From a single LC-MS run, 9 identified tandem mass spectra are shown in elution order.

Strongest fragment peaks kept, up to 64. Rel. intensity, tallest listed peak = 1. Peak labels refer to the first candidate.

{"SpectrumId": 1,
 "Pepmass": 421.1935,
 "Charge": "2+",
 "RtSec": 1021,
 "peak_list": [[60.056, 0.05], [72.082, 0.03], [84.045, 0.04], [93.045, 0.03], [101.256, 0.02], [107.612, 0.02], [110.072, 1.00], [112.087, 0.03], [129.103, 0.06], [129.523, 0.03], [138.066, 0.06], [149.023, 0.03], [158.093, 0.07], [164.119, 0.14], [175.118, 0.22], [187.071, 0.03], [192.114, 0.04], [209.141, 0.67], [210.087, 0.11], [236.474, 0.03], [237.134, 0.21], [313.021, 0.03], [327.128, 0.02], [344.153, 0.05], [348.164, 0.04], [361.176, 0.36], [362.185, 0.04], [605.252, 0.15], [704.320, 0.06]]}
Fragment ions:
72.082 immonium V
84.045 immonium E-H2O
110.072 immonium H
112.087 immonium R-NH3
158.093 y1-NH3
175.118 y1
187.071 GE internal
209.141 a2
237.134 b2
344.153 y3-NH3
348.164 b3-H2O
605.252 y5
704.320 y6
Possible sequences: {"HVEDGER": "99%"}
Formula: C33H52N12O14; Source protein: Glutamate--tRNA ligase (gltX, Q04IA3); Observed mass: 840.372 Da

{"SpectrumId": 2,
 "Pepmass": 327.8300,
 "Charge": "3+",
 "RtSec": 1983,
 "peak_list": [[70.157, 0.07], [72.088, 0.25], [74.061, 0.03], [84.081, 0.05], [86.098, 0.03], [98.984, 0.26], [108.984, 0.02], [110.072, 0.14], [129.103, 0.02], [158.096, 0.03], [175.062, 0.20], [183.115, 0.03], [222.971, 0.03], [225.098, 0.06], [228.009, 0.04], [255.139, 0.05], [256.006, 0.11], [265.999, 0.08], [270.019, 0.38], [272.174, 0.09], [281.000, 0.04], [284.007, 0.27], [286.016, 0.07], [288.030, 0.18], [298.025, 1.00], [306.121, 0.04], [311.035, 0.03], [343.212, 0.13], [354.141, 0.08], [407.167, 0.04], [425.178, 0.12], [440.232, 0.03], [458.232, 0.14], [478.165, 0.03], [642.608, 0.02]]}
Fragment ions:
110.072 immonium H
225.098 b2
272.174 y2
343.212 y3
354.141 b3
407.167 b4-H2O
425.178 b4
440.232 y4-H2O
458.232 y4
Possible sequences: {"HSEAVDAPR": "99%"}
Formula: C40H64N14O15; Source protein: Glutamyl aminopeptidase PepA (pepA, A0A0H2ZP50); Observed mass: 980.468 Da

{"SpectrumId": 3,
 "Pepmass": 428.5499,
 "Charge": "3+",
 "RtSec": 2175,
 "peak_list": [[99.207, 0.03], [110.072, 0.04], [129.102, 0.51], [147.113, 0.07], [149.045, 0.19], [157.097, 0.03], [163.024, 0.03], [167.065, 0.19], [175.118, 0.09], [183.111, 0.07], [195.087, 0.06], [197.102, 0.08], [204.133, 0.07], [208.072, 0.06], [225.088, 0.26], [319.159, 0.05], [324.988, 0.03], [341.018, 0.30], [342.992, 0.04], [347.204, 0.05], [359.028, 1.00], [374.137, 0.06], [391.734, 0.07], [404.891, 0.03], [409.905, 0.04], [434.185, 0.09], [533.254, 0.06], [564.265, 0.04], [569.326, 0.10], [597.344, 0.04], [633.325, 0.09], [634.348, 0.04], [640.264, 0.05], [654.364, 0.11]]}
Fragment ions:
110.072 immonium H
129.102 a2
157.097 b2
175.118 y1
347.204 y3
391.734 y7²⁺
597.344 y5
654.364 y6
Possible sequences: {"GVDDDKGHITAR": "99%"}
Formula: C52H86N18O20; Source protein: Peptidase, M20/M25/M40 family protein (SPD_0152, A0A0H2ZLI6); Observed mass: 1282.628 Da

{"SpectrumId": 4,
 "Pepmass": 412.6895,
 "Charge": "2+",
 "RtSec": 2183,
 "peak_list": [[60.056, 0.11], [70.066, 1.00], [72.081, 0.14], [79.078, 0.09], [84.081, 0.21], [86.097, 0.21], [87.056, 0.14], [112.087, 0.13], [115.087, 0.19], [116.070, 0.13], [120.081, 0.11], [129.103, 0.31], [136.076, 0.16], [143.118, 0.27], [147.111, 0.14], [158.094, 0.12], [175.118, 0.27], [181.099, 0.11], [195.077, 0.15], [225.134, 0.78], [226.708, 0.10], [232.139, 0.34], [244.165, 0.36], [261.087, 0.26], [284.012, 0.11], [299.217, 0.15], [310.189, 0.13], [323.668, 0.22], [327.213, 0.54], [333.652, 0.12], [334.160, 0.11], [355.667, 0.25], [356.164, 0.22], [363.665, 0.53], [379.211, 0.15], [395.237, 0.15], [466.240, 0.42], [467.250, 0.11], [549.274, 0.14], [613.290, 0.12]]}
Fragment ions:
70.066 immonium P
87.056 a1
112.087 immonium R-NH3
120.081 immonium F
158.094 y1-NH3
175.118 y1
195.077 b2-NH3
232.139 y2
323.668 y6-CH4SO²⁺
355.667 y6²⁺
379.211 y3
466.240 y4
549.274 y5-CH4SO
Possible sequences: {"NPM[Oxidation]SFGR": "99%"}
Formula: C34H53N11O11S; Source protein: ATP-dependent zinc metalloprotease FtsH (ftsH, O69076); Observed mass: 823.364 Da

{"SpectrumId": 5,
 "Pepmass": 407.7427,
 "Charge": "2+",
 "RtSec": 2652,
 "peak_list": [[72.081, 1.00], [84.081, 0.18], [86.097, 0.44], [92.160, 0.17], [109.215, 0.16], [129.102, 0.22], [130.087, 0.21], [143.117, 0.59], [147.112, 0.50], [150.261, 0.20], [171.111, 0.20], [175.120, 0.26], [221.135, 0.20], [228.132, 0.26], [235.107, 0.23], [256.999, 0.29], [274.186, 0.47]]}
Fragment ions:
72.081 immonium V
86.097 immonium L/I
143.117 a2
171.111 b2
175.120 y1
228.132 b3
274.186 y2
Possible sequences: {"VAGIAEVR": "85%", "something else": "15%"}
Formula: C35H63N11O11; Source protein: DNA topoisomerase 4 subunit A (parC, P72525); Observed mass: 813.471 Da

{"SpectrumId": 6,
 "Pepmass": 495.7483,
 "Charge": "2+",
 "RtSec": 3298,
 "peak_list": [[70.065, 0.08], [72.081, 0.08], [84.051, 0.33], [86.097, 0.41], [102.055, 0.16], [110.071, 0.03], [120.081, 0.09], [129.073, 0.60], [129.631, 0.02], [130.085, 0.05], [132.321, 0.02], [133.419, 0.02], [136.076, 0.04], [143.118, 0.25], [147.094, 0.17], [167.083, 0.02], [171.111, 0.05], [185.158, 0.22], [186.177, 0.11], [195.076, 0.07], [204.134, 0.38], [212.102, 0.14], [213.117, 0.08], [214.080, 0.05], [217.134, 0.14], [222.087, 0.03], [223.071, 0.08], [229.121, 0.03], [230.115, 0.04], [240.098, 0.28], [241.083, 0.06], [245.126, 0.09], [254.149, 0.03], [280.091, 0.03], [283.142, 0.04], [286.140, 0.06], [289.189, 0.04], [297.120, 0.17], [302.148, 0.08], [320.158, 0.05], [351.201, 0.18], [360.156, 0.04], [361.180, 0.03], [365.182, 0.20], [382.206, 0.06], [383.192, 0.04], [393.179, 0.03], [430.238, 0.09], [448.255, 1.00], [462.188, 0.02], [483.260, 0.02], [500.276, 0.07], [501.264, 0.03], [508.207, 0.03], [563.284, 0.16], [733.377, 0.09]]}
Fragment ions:
70.065 immonium P
86.097 immonium L/I
102.055 a1
120.081 immonium F
130.085 y1-NH3
143.118 GI-CO internal
171.111 GI internal
204.134 y2
230.115 a2
240.098 b2-H2O
241.083 b2-NH3
286.140 GID internal
297.120 b3-H2O
302.148 PFG internal
351.201 y3
360.156 DPF internal
383.192 GIDP internal
448.255 y4
563.284 y5
733.377 y7
Possible sequences: {"EQGIDPFGK": "99%"}
Formula: C44H67N11O15; Source protein: Lysine--tRNA ligase (lysS, Q04LI2); Observed mass: 989.482 Da

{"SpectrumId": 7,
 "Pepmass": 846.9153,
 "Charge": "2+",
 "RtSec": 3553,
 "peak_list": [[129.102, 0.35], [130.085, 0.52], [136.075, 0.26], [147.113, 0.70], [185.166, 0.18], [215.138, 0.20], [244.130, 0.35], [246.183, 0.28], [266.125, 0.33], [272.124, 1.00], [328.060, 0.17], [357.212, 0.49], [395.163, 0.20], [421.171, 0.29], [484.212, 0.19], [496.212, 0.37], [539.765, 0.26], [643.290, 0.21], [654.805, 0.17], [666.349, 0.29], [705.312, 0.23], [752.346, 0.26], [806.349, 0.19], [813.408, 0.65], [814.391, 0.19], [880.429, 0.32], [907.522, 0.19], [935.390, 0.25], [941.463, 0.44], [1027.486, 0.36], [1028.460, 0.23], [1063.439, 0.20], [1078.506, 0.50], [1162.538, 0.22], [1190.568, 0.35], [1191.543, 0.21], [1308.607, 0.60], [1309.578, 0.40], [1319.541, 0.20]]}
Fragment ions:
129.102 y1-H2O
130.085 y1-NH3
136.075 immonium Y
147.113 y1
215.138 IT internal
244.130 a3
246.183 y2
266.125 HQ internal
272.124 b3
357.212 y3-NH3
395.163 EHQ internal
421.171 YEQ internal
496.212 TEHQ internal
539.765 y8²⁺
654.805 y10²⁺
666.349 y5
752.346 b7
813.408 y6
880.429 b8
941.463 y7
1027.486 b9
1190.568 b10
1308.607 y10
Possible sequences: {"GDVITEHQFYEQVK": "99%"}
Formula: C76H113N19O25; Source protein: Foldase protein PrsA (prsA, Q04KU8); Observed mass: 1691.816 Da

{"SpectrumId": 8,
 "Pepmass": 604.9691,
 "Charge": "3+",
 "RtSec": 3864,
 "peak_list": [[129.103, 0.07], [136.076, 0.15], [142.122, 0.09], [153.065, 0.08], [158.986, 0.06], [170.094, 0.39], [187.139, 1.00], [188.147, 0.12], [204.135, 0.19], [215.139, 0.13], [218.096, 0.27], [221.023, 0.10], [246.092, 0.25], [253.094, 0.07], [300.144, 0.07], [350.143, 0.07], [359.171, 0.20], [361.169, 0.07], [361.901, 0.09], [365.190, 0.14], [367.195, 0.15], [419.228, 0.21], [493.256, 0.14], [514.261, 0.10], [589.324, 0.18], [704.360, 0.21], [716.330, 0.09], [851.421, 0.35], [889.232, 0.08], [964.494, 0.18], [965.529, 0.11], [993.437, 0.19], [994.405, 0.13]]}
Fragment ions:
129.103 y1-H2O
136.076 immonium Y
204.135 y2
215.139 b2
367.195 y3
514.261 y4
716.330 y6
993.437 y9
Possible sequences: {"TILNHQIGGYSDFYGK": "90%"}
Formula: C83H121N21O25; Source protein: Prephenate dehydratase (SPD_1197, A0A0H2ZNC6); Observed mass: 1811.885 Da

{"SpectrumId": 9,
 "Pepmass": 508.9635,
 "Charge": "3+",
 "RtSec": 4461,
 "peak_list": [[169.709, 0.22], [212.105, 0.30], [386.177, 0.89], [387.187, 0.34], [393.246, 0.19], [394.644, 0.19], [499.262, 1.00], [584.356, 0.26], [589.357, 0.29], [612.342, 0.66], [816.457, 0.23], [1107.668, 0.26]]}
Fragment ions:
212.105 PN internal
386.177 b3
499.262 b4
584.356 a5
589.357 y5
612.342 b5
Possible sequences: {"RNDLLPNLIETVK": "90%"}
Formula: C67H117N19O21; Source protein: LemA protein (lemA, A0A0H2ZNX9); Observed mass: 1523.869 Da

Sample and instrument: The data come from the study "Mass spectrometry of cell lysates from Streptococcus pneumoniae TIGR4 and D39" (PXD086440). Species in the dataset: Streptococcus pneumoniae TIGR4 and Streptococcus pneumoniae D39. Cell lysates of Streptococcus pneumoniae strains TIGR4, a TIGR4 prp deletion mutant and D39 were fractionated by size-exclusion chromatography to identify an unknown protease. Protein bands from SDS-PAGE of the collected fractions were excised and identified by LC-MS/MS. Filtered lysates separated on Superdex 75 SEC; fractions 4-5 concentrated (10 kDa cutoff), run on 12% SDS-PAGE, Coomassie-stained bands excised and trypsin-digested; LC-MS/MS on Q Exactive HF. The digesting enzyme was trypsin. The data come from Q Exactive HF.